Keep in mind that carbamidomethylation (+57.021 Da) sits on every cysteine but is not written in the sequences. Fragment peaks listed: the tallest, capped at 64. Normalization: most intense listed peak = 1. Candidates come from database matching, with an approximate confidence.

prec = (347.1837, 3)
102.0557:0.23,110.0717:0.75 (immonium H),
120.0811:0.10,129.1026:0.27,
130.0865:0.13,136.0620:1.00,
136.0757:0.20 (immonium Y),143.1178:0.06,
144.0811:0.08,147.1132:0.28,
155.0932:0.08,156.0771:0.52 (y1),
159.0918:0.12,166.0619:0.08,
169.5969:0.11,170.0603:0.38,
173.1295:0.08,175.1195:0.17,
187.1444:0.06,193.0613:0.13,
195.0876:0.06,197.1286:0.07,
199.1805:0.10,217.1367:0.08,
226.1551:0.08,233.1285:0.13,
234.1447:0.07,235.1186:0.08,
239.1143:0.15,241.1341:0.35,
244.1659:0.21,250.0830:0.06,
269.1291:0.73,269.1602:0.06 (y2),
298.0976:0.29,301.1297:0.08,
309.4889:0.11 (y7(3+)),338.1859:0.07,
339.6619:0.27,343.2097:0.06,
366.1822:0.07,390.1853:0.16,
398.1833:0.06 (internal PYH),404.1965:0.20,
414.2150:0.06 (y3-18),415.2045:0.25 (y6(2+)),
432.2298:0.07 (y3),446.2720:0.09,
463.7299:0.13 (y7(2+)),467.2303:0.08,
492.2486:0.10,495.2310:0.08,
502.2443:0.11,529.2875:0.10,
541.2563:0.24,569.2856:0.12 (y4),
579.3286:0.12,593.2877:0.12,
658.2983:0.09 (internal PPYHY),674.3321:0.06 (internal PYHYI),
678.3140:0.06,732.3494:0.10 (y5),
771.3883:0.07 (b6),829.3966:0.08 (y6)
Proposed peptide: IPPYHYIH
Est. probability: 0.99
Also possible: none
PTMs: none
Chemical formula: C52H70N12O11
Theoretical neutral mass: 1038.5287 Da
Precursor mass error: +0.5 ppm
Backbone bonds with an ion: 7 of 7
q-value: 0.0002
Observed mass: 1038.529 Da
Specificity: one end was not made by the enzyme

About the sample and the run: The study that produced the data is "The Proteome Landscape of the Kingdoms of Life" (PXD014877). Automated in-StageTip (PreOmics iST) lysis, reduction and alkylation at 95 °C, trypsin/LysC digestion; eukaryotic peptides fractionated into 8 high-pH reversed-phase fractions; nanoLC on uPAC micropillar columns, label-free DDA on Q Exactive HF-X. The sample: organism: Gallus gallus; fraction: high-pH fraction 7. For digestion, trypsin was used. Fragmentation: HCD.